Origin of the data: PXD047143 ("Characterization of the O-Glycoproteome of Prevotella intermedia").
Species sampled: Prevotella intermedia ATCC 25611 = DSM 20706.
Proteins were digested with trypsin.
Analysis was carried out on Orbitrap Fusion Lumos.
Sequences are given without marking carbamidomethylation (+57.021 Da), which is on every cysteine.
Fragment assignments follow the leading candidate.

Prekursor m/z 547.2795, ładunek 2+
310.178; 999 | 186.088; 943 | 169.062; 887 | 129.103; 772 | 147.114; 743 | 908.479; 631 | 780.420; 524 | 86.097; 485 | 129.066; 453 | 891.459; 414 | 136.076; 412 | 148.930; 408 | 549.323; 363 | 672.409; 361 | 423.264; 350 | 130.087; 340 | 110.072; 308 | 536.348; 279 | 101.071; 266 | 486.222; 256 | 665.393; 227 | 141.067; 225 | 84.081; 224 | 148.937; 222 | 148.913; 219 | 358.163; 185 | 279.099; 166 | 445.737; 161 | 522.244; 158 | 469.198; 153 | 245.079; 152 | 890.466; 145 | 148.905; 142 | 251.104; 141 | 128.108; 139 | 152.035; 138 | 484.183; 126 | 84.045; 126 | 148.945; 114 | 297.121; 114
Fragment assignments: y1 at 147.114, y2 at 310.178, y3 at 423.264, y4 at 536.348, y5 at 665.393, y6 at 780.420, y7 at 908.479, b2 at 186.088, y1-H2O at 129.103, y1-NH3 at 130.087, y7-H2O at 890.466, y7-NH3 at 891.459, y7-H2O++ at 445.737, b2-NH3 at 169.062, b3-NH3 at 297.121, internal-DE at 245.079, internal-DEL at 358.163, internal-QDEL at 486.222, immonium E-H2O at 84.045, immonium K-NH3 at 84.081, immonium L/I at 86.097, immonium Q at 101.071, immonium Y at 136.076
Proposed sequence: GQQDELLYK
Assignment confidence: very high, 99%
Share of listed intensity explained: 72% | Order taken from the database: G1-Q2